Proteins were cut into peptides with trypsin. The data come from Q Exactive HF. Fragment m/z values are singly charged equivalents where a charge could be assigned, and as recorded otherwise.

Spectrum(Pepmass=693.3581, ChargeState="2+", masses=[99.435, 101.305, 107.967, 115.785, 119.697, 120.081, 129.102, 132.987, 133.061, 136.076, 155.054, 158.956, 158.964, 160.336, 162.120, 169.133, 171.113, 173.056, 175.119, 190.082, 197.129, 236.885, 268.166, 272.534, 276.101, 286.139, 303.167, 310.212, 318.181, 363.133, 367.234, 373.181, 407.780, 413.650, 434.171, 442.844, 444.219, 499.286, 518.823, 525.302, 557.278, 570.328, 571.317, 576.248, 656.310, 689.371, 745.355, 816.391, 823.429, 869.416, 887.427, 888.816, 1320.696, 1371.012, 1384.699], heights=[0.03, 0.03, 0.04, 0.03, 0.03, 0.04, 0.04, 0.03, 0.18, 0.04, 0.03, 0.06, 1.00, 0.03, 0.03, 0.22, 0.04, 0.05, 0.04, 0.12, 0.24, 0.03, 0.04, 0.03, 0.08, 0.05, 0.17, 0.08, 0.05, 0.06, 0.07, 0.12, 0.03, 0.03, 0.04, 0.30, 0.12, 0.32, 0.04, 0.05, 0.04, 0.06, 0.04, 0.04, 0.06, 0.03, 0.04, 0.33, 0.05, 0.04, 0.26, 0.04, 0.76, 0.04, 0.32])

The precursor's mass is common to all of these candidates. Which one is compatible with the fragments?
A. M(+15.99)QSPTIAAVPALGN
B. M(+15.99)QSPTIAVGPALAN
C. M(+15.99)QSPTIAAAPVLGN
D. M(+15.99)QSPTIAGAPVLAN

C = M(+15.99)QSPTIAAAPVLGN. Matched b and y ions per candidate: 8 for A, 4 for B, 10 for C and 4 for D.

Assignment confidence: 0.99
Fragment ions: 816.391 is b8; 499.286 is y5; 887.427 is b9; 133.061 is y1; 303.167 is y3; 190.082 is y2; 310.212 is int PVL; 276.101 is b2; 367.234 is int PVLG; 656.310 is b6-H2O; 363.133 is b3; 570.328 is y6; 286.139 is y3-NH3; 173.056 is y2-NH3; 525.302 is int PTIAAA; 823.429 is b9-CH4SO; 268.166 is int APV; 745.355 is b7; 869.416 is b9-H2O